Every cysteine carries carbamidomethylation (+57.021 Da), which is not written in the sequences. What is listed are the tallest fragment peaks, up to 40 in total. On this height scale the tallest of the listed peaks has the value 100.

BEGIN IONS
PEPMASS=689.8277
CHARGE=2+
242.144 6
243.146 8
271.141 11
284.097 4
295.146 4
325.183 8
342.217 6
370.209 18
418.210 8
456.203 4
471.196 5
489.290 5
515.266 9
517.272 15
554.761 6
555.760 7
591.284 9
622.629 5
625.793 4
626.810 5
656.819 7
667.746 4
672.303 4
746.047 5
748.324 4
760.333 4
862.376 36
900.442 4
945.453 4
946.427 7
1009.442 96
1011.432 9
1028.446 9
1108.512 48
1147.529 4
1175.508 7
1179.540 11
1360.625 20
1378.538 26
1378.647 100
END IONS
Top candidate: GAAAVFNM(ox)SYFGK (firm, 99%)
Cleavages seen: 8 of 12 | Protein match: Sarcosine dehydrogenase, mitochondrial (Sardh, Q99LB7) | Species: Mus musculus | Measured neutral mass: 1377.641 Da | Order not fixed by the main ion series: G1-A2, M8-Y10, G12-K13
Ion assignments:
  748.324 y(6)
  862.376 y(7)
  1009.442 y(8)
  1108.512 y(9)
  554.761 y(9)++
  1179.540 y(10)
  625.793 y(11)++
  271.141 b(4)
  370.209 b(5)
  517.272 b(6)
  1028.446 b(10)
  1175.508 b(11)
  760.333 b(8)-H2O
  1011.432 b(10)-NH3
  243.146 a(4)
  1378.647 precursor

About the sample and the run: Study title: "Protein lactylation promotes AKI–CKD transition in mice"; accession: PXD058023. The sample is from Mus musculus. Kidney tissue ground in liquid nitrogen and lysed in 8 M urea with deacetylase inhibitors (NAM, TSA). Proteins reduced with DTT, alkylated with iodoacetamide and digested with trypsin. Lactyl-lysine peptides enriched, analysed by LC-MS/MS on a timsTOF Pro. Sample details: material: kidney. Proteins were subjected to digestion with trypsin. Mass spectrometer used: timsTOF Pro. Note that fragments of known charge are reported as if singly charged.